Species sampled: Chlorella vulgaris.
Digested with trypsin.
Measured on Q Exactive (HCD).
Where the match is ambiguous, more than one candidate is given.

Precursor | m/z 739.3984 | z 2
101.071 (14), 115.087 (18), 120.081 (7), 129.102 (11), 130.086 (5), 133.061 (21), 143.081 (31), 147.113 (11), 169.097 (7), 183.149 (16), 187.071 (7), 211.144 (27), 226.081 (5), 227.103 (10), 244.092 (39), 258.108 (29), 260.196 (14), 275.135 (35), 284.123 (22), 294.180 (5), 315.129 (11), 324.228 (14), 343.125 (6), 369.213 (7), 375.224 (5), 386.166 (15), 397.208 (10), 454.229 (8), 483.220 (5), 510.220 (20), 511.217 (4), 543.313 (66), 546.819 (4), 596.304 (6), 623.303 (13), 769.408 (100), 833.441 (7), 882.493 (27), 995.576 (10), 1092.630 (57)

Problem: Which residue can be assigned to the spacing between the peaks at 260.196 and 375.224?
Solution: Delta = 115.028; match: aspartate (D) (residue mass 115.027).

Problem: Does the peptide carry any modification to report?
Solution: No.

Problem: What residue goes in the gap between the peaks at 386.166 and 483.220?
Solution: Taking the difference yields 97.054, in agreement with proline (P), residue mass 97.053.

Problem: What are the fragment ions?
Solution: 147.113 y1 | 260.196 y2 | 375.224 y3 | 543.313 y5 | 769.408 y7 | 882.493 y8 | 995.576 y9 | 1092.630 y10 | 546.819 y10^2 | 143.081 b2 | 258.108 b3 | 386.166 b4 | 483.220 b5 | 596.304 b6 | 129.102 y1-H2O | 130.086 y1-NH3 | 115.087 a2 | 169.097 int. PA | 183.149 int. PL-CO | 187.071 int. AD | 211.144 int. PL | 227.103 int. PE | 244.092 int. DQ | 284.123 int. PAD | 315.129 int. ADQ | 324.228 int. PLL | 397.208 int. PADI | 454.229 int. DQPL | 510.220 int. PEPAD | 623.303 int. PEPADI | 101.071 imm Q

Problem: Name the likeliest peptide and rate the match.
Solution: AADQPLLPEPADIK
Reliability: 0.99

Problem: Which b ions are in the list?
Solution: b2, b3, b4, b5 and b6.

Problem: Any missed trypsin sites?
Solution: There are none.

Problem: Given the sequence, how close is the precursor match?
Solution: The computed m/z is 739.3985; the error is therefore -0.1 ppm.